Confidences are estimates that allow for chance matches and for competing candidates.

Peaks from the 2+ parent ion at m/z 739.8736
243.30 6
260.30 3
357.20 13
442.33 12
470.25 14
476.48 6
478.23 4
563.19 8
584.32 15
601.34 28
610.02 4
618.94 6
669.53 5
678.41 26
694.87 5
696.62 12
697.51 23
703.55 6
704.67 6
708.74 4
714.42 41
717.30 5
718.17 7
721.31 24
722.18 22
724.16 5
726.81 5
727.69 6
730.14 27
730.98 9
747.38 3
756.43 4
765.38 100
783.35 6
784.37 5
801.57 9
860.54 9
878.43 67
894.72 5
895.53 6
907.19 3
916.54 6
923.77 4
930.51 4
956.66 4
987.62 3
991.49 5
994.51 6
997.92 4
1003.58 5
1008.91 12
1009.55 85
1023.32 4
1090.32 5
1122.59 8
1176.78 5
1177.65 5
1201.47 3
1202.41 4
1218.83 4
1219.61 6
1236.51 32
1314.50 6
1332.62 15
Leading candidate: IENIMISDSSEIK
Estimated confidence: confident, 99%
Mods: none | Formula: C62H107N15O24S | Theoretical neutral mass: 1477.7334 Da | Precursor mass error: -0.5 ppm | Share of listed intensity explained: 67% | Bond coverage: 10 of 12 | Precursor neutral mass: 1477.733 Da | Stretches of unproven order: I1-E2, S10-E11
Peaks accounted for: y7 at 765.38, y9 at 1009.55, y8 at 878.43, b6 at 714.42, y11 at 1236.51, b5 at 601.34, y6 at 678.41, b6-NH3 at 697.51, b12 at 1332.62, b5-NH3 at 584.32, b4 at 470.25, b3 at 357.20, a4 at 442.33, b7 at 801.57, y8-H2O at 860.54, y10 at 1122.59, y5 at 563.19, b8 at 916.54, b7-H2O at 783.35, y11^2 at 618.94, b9 at 1003.58, y9-H2O at 991.49, y7-H2O at 747.38, b11-H2O at 1201.47, y2 at 260.30

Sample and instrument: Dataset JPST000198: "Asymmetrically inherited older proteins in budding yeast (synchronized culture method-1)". Derived from Saccharomyces cerevisiae. Sample details: material: mother cells; treatment: alpha-factor synchronization; time: one cell cycle after G1 release; fraction: fraction 2. enzyme=trypsin. Acquisition was done on LTQ Orbitrap. Fragment tolerance: 0.5 m/z.